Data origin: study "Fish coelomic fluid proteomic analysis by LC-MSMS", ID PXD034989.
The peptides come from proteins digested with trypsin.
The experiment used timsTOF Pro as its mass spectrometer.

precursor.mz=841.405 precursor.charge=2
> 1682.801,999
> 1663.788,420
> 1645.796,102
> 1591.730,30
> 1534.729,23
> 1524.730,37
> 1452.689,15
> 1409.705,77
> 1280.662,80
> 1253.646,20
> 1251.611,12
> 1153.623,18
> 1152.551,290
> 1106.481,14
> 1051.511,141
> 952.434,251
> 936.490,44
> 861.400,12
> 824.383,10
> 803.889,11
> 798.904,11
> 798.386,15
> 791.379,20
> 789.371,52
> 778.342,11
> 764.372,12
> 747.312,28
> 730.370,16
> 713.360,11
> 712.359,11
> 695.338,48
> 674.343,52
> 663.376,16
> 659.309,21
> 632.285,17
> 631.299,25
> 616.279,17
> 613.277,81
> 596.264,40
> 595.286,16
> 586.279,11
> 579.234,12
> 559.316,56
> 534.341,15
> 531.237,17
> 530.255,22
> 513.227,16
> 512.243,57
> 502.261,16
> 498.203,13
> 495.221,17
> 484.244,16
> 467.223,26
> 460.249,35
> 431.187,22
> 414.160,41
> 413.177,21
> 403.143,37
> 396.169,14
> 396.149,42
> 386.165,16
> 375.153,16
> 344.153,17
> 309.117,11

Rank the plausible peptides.
QSGEKTVYDDVLDGR
Assignment confidence: 99%

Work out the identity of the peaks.
460.249,y4
502.261,a5
512.243,b5-H2O
513.227,b5-NH3
530.255,b5
559.316,y5
631.299,b6
659.309,b12-H2O^2+
674.343,y6
712.359,b7-H2O
730.370,b7
789.371,y7
952.434,y8
1051.511,y9
1152.551,y10
1280.662,y11
1409.705,y12
Likely also present: SADEKTDLC(+57.02)EVIFR, 2+, precursor 841.91. Ions: b4 403.143, b5 531.237, y4 534.341, b6 632.285, y5 663.376, b7 747.312, y7 936.490, y12 1524.730